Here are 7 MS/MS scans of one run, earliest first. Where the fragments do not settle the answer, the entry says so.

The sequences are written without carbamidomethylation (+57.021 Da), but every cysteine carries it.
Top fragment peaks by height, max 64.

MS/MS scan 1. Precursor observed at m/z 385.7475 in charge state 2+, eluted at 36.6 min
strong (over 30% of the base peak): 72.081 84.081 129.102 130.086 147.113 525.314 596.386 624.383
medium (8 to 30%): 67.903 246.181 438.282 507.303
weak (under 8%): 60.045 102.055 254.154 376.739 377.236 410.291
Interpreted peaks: 147.11 [y1], 246.18 [y2], 438.28 [b4], 525.31 [b5], 624.38 [b6], 129.10 [y1-H2O], 130.09 [y1-NH3], 507.30 [b5-H2O], 254.15 [b5-H2O^2+], 596.39 [a6], 376.74 [prec-H2O^2+], 377.24 [prec-NH3^2+], 60.05 [immonium S], 72.08 [immonium V], 84.08 [immonium K-NH3]
Proposed sequence: RAPLSVK
P(correct): 0.70
Neutral mass: 769.480 Da

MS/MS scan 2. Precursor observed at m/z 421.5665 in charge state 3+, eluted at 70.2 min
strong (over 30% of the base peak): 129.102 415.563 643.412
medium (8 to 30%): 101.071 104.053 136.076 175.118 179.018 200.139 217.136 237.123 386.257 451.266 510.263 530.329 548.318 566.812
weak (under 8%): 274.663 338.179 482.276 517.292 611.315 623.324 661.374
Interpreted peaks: 175.12 [y1], 338.18 [y2], 451.27 [y3], 548.32 [y4], 274.66 [y4^2+], 517.29 [y8^2+], 482.28 [b4-NH3], 611.32 [b5-NH3], 101.07 [a1], 415.56 [prec-H2O^3+], 136.08 [immonium Y]
Proposed sequence: QTLRESPLYR
P(correct): 0.95
Formula: C55H91N17O17
Intensity explained: 37%
Protein: Protein OrfX2/OrfX3/P47 domain-containing protein (PP_2006, Q88LC9)
Protein positions: 29-38
Organism: Pseudomonas putida
Neutral mass: 1261.678 Da

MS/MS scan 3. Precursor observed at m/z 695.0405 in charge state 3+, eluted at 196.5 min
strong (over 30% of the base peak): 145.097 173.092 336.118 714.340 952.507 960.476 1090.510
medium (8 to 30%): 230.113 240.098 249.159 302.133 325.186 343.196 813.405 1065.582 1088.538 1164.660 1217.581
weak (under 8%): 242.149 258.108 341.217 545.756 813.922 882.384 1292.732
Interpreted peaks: 952.51 [y8], 1065.58 [y9], 1164.66 [y10], 336.12 [b3], 145.10 [internal-AT-CO], 173.09 [internal-AT], 230.11 [internal-GAT], 242.15 [internal-IQ], 325.19 [internal-TIQ-H2O], 341.22 [internal-IQV], 343.20 [internal-TIQ]
Proposed sequence: GDYLGATIQVIPHITDEIK
P(correct): 0.90
Formula: C94H151N23O30
Intensity explained: 57%
Protein: CTP synthase (pyrG, Q88MG1)
Protein positions: 105-123
Organism: Pseudomonas putida
Neutral mass: 2082.100 Da

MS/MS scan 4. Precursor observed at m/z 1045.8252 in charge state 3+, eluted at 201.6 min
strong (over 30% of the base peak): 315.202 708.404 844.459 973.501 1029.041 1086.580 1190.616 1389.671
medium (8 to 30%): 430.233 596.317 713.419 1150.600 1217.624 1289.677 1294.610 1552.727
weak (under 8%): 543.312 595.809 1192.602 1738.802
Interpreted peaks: none made
Proposed sequence: no peptide assigned
Neutral mass: 3134.454 Da

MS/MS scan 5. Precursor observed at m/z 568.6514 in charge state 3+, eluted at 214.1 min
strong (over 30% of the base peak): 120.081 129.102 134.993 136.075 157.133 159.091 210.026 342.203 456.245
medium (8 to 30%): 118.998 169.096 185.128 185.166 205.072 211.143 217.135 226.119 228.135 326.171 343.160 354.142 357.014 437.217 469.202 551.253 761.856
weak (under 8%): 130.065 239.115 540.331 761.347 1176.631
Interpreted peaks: none made
Proposed sequence: unknown
Neutral mass: 1702.932 Da

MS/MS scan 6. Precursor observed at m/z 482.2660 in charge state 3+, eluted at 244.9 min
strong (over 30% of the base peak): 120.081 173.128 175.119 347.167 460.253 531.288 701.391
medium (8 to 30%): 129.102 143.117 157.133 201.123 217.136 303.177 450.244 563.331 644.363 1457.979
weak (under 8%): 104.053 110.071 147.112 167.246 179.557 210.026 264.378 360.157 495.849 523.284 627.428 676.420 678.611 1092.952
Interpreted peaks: 175.12 [y1], 347.17 [y3], 460.25 [y4], 531.29 [y5], 701.39 [y7], 201.12 [b2], 173.13 [a2], 360.16 [internal-MLD], 104.05 [immonium M]
Proposed sequence: SIMLDALGLALGDR
P(correct): 0.99
Formula: C62H109N17O20S
Intensity explained: 66%
Protein: DNA repair protein RecN (recN, Q88DU0)
Protein positions: 36-49
Organism: Pseudomonas putida
Neutral mass: 1443.776 Da

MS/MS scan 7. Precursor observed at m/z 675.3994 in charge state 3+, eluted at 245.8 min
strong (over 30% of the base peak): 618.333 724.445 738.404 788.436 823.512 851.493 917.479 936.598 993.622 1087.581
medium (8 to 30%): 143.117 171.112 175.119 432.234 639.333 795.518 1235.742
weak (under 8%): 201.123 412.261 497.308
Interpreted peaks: 175.12 [y1], 432.23 [y3], 618.33 [y5], 788.44 [y7], 917.48 [y8], 1087.58 [y10], 724.45 [b8], 823.51 [b9], 412.26 [b9^2+], 936.60 [b10], 993.62 [b11], 497.31 [b11^2+], 1235.74 [b13], 795.52 [a9], 143.12 [internal-LG-CO], 171.11 [internal-LG]
Proposed sequence: RLGVIGAGVIGLELGSVWAR via the M+1 peak
P(correct): 0.90
Formula: C92H155N27O24
Intensity explained: 84%
Neutral mass: 2023.176 Da (M+1 peak)

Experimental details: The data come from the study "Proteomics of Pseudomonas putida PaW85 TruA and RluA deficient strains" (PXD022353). The analysed material came from Pseudomonas putida KT2440. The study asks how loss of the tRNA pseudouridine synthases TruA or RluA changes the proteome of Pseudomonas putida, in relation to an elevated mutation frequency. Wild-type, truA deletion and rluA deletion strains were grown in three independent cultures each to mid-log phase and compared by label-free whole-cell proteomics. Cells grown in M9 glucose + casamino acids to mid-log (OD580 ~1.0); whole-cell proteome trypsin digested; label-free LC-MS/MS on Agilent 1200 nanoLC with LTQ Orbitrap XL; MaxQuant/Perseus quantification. Recorded for this sample: strain: PaW85 (KT2440 isogenic); material: whole cells; genotype: wild type; medium: M9 glucose + casamino acids; time: mid-log phase. Digestion of the proteins employed trypsin. Acquisition instrument: LTQ Orbitrap XL.